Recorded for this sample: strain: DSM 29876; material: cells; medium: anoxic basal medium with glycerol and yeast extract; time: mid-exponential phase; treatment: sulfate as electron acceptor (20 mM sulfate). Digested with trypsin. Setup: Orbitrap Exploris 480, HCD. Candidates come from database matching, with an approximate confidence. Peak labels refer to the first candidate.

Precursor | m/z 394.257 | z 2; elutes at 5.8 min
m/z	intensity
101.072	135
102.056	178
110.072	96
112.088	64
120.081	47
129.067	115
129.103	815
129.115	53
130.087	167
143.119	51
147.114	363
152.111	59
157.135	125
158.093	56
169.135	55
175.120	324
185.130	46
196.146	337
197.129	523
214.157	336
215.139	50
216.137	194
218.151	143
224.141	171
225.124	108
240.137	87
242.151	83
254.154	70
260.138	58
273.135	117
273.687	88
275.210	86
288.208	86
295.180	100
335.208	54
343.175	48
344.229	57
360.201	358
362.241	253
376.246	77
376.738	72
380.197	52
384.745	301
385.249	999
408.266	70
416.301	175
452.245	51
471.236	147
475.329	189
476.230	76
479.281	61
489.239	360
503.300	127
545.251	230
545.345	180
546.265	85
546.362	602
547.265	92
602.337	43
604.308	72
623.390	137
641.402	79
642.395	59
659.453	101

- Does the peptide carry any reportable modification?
  The answer is no.

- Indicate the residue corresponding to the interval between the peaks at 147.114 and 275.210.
  gap=128.096; residue=lysine (K); residue mass=128.095

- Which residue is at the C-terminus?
  Lysine [K].

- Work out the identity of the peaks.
  385.249 prec-H2O^2, 129.103 y_1-H2O, 546.362 y_5, 147.114 y_1, 214.157 a_2, 362.241 y_3, 475.329 y_4, 224.141 b_2-H2O, 130.087 y_1-NH3, 623.390 b_6-H2O, 101.072 a_1, 225.124 b_2-NH3, 659.453 y_6, 295.180 b_3-H2O, 273.687 y_5^2, 275.210 y_2, 242.151 b_2, 641.402 b_6, 408.266 b_4-H2O, 344.229 y_3-H2O

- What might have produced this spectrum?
  QLALSKK - 99%

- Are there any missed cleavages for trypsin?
  Missed cleavages: 1; C-terminal to K6.

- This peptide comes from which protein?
  DNA helicase-like protein (DEACI_0032, A0A8S0WR66), residues 1007 to 1013.

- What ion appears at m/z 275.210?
  Identity of m/z 275.210: y_2 - the last 2 residues (KK), charge 1+.

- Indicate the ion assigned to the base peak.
  That peak, m/z 385.249, is prec-H2O^2: the whole peptide after loss of water.